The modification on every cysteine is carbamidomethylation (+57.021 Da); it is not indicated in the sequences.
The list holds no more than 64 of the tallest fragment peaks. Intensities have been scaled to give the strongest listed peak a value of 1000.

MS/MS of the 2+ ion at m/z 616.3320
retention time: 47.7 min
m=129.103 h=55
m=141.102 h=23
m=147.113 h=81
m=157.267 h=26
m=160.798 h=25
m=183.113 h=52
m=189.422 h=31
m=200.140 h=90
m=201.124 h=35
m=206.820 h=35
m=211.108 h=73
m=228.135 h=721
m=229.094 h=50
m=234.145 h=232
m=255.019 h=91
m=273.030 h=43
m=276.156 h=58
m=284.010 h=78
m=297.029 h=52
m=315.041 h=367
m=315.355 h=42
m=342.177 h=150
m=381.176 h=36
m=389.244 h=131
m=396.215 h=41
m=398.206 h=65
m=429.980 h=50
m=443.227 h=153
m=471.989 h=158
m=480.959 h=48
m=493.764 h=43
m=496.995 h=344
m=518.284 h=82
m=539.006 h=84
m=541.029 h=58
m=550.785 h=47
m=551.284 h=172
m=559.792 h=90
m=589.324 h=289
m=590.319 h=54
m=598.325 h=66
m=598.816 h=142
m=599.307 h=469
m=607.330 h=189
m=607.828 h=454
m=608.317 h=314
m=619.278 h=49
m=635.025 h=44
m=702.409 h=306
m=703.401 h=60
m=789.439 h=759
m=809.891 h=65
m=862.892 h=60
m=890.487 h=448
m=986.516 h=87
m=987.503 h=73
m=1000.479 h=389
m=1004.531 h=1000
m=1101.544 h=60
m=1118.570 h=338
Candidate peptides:
  INNTSLAELEK: 0.99
PTMs: none | Chemical formula: C52H90N14O20 | Theoretical neutral mass: 1230.6456 Da | Bond coverage: 10 of 10 | Protein: Poly(A)-specific ribonuclease PARN (PARN, O95453) | Position in protein: 338-348 | Organism: Homo sapiens | Observed mass: 1230.649 Da
What each peak is:
129.103  y1-H2O
147.113  y1
183.113  SL-H2O internal
200.140  a2
201.124  SL internal
211.108  b2-NH3
228.135  b2
229.094  NN internal
276.156  y2
342.177  b3
389.244  y3
443.227  b4
493.764  y9-H2O++
518.284  y4
550.785  y10-H2O++
551.284  y10-NH3++
559.792  y10++
589.324  y5
607.330  precursor-H2O++
607.828  precursor-NH3++
702.409  y6
789.439  y7
890.487  y8
986.516  y9-H2O
987.503  y9-NH3
1004.531  y9
1101.544  y10-NH3
1118.570  y10

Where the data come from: Species sampled: Homo sapiens. Acquired with HCD fragmentation.